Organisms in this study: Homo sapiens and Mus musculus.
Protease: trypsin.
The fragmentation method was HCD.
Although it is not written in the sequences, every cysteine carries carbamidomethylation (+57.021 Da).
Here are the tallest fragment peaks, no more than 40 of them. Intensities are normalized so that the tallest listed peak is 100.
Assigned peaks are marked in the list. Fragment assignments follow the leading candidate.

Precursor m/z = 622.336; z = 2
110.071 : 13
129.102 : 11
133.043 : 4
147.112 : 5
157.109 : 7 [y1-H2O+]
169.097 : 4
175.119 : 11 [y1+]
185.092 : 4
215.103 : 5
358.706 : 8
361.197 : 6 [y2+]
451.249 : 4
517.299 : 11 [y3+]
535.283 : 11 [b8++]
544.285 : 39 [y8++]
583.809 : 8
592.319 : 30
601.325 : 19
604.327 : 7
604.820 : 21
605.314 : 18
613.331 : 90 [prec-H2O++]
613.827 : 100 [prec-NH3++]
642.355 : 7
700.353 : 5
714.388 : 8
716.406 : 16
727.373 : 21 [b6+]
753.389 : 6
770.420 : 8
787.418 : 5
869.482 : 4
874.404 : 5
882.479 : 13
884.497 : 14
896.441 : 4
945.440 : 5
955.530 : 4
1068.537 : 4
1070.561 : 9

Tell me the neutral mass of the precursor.
(m/z − 1.00728) × 2 = 1242.657 Da.

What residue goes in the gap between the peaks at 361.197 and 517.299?
Here the gap is 156.102, a match for arginine (R) with its residue mass of 156.101.

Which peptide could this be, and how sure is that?
RNEVLDRWR [0.90]

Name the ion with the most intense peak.
The peak at m/z 613.827 belongs to prec-NH3++, i.e. the whole peptide after loss of ammonia.

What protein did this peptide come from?
Spectrin alpha chain, non-erythrocytic 1 (SPTAN1, Q13813, Homo sapiens), residues 1526 to 1534 (other genes whose proteins hold it: 1).

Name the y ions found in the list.
y1, y2, y3 and y8.

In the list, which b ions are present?
b6 and b8.